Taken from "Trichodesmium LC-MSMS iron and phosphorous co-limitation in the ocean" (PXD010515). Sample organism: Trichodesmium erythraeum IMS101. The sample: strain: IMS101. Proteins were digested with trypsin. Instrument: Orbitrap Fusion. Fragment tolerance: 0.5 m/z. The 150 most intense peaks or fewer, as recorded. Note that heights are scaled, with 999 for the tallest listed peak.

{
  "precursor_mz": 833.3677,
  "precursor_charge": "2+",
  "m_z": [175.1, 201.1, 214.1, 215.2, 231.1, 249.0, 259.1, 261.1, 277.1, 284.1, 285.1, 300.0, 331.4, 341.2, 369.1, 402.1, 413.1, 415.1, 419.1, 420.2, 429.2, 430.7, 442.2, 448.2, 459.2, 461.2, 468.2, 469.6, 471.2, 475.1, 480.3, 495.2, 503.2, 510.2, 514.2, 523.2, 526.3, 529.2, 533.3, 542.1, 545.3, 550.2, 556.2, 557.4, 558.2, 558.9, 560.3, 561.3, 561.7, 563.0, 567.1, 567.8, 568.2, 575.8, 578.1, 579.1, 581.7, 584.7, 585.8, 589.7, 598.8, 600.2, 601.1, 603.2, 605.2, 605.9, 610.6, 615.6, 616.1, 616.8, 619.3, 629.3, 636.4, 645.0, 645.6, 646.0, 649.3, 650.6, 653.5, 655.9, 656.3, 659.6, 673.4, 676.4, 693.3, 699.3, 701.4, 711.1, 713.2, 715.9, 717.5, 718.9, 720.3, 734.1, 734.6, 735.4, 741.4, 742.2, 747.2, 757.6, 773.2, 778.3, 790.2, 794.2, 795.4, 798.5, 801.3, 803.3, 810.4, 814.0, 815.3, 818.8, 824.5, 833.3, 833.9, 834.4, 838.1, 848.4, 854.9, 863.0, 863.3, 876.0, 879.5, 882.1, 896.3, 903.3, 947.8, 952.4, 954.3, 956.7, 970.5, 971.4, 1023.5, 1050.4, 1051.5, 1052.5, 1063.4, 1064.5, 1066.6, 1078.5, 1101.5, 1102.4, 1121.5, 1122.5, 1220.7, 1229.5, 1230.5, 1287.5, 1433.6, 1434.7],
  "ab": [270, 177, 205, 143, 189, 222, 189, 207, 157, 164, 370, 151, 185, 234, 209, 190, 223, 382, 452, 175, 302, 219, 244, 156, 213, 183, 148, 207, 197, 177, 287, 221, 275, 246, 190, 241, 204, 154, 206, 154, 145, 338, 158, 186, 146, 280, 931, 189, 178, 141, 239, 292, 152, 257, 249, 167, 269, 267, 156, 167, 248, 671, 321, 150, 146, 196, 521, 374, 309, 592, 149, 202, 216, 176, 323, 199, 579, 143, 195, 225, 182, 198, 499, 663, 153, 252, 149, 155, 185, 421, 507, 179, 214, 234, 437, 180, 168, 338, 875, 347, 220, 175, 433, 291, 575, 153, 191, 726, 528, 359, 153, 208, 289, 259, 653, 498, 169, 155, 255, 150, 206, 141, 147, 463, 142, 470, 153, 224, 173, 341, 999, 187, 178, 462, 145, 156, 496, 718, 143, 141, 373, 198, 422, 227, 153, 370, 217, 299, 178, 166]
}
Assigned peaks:
* 175.1 = y1
* 331.4 = y3
* 459.2 = y4
* 560.3 = y5
* 673.4 = y6
* 810.4 = y7
* 970.5 = y8
* 1101.5 = y9
* 1229.5 = y10
* 615.6 = y10(2+)
* 277.1 = b2
* 259.1 = b2-18
* 419.1 = b3-18
* 249.0 = a2
* 824.5 = p-18(2+)
* 420.2 = b3-18+i
* 561.3 = y5+i
* 971.4 = y8+i
* 1102.4 = y9+i
* 1230.5 = y10+i
Suggested sequence: EFC(+57.02)QMC(+57.02)HLTQGVR
Confidence: very strong, 99%
Not ruled out: -
Chemical formula: C68H108N22O21S3
Monoisotopic mass: 1664.7222 Da
Protein: Inositol-1-monophosphatase (Tery_0756, Q117Z0)
Position in protein: 175-187
Neutral mass: 1664.721 Da
Order not shown by the fragments: E1-F2, G11-V12